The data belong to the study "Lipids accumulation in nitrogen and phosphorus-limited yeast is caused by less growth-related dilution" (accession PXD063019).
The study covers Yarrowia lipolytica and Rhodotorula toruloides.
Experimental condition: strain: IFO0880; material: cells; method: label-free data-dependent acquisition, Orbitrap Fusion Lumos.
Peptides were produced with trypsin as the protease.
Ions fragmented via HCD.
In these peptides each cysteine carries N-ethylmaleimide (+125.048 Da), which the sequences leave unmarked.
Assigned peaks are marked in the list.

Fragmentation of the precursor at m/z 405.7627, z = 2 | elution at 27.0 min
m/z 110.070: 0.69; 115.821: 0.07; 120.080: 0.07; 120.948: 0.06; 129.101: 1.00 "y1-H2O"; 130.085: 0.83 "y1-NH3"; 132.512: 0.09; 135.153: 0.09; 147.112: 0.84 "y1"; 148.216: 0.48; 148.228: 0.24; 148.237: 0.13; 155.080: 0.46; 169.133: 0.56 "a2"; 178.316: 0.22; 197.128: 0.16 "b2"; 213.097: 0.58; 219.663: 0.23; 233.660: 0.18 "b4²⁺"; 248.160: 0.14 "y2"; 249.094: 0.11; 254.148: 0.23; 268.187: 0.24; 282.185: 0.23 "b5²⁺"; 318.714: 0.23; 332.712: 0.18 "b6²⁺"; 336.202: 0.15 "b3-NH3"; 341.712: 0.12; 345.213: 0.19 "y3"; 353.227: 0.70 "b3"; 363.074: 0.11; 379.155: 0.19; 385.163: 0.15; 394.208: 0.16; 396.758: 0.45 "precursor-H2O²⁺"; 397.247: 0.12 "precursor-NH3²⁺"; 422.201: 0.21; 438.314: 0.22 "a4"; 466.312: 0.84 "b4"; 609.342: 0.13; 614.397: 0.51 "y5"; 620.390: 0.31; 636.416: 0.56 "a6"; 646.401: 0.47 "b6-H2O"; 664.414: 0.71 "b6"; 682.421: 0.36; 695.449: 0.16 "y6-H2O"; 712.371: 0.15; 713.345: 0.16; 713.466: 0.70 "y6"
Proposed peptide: PVRLPTK (confidence 0.98)
Modifications: none; Calculated mass: 809.5123 Da; Precursor mass error: -1.8 ppm; Intensity explained: 61%; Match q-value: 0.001; Measured neutral mass: 809.511 Da; Stretches of unproven order: none